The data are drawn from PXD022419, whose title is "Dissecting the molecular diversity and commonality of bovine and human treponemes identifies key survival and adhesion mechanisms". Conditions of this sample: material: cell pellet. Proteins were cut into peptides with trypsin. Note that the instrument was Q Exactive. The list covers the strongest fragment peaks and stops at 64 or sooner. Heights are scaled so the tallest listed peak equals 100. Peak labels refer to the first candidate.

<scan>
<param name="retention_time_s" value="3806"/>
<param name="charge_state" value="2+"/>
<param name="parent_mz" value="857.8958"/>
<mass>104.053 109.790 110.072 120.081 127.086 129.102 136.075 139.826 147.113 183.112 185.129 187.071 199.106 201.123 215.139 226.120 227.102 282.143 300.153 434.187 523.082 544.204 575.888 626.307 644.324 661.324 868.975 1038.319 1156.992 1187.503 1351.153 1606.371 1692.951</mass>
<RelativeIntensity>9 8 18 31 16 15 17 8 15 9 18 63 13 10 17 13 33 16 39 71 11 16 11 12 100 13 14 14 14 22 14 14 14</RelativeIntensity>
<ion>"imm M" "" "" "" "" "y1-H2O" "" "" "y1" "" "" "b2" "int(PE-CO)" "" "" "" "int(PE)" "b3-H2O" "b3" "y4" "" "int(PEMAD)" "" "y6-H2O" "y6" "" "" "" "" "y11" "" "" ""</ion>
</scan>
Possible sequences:
#1 EGLLDPEMADPIDGDK 0.90
PTMs: none
Mass error: +0.2 ppm
Backbone bonds with an ion: 6 of 15
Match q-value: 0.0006
Protein match: Extracellular solute-binding protein (HMPREF9195_01649, A0AA87TEN7)
Position in protein: 269-284
Observed mass: 1713.777 Da
Order not shown by the fragments: E1-G2, L4-D5, P6-D10, P11-I12, D13-D15